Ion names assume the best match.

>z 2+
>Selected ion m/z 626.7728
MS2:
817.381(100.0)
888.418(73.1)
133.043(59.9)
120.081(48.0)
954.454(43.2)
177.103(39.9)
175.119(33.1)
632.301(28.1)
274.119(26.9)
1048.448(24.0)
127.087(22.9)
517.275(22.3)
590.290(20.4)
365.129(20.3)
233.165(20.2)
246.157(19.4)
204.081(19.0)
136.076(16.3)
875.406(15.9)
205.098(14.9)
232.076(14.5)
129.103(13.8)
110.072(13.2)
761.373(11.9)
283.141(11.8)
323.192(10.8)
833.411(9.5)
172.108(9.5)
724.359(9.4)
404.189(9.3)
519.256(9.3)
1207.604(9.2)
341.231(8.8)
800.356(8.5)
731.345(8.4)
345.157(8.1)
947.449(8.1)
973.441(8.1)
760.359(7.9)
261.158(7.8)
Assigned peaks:
y(1)	175.119
y(3)	404.189
y(4)	517.275
y(5)	632.301
y(6)	760.359
y(7)	817.381
y(8)	888.418
y(9)	1048.448
b(2)	205.098
b(3)	365.129
y(7)-NH3	800.356
a(2)	177.103
int. C(+57.02)A-CO	204.081
int. C(+57.02)A	232.076
immonium F	120.081
immonium C(cam)	133.043
Putative peptide: GFC(+57.02)AGQDLNDR
Est. probability: 99%
Modified residues: carbamidomethylation on C3; Elemental formula: C50H77N17O19S; Precursor error: +0.6 ppm; Bonds covered: 8 of 10; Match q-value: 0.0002; Measured neutral mass: 1251.531 Da

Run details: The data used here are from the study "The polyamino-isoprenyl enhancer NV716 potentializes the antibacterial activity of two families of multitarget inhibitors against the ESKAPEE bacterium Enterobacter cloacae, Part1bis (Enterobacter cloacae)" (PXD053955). Sample species: Enterobacter cloacae. Conditions of this sample: strain: ATCC 23355; material: cell lysate; extract: streptavidin enrichment of click-labelled proteins. For digestion, trypsin was used. The instrument in this experiment was Q Exactive Plus. Fragments with a clear isotope pattern were recalculated as singly charged ions.